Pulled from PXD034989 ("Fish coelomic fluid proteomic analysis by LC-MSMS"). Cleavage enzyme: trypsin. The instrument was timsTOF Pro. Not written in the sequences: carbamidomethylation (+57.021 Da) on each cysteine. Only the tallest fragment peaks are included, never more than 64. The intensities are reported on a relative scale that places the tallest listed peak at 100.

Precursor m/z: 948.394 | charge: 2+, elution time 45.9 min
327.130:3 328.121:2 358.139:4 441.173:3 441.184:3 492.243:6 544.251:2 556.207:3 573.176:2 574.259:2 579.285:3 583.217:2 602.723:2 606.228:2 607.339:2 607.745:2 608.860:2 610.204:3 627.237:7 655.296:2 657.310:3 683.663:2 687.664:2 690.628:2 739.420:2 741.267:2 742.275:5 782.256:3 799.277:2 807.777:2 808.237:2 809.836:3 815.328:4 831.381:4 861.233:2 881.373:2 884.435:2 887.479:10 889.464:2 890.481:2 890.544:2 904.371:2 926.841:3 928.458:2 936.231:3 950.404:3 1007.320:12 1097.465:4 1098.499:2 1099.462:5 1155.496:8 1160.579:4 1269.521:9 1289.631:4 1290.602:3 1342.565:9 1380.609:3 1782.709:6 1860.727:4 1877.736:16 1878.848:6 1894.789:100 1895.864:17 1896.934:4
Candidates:
  NPDNDANGPWCYTTDR (90%)
Intensity explained: 14%
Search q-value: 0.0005
Protein match: Plasminogen (LOC115174819, A0A673Z8P0)
Position in protein: 556-571
Observed mass: 1894.773 Da
Labelled peaks:
327.130	b3
441.173	b4
492.243	y4
556.207	b5
610.204	b6-NH3
627.237	b6
655.296	y5
741.267	b7
815.328	y6
1155.496	y9
1269.521	y10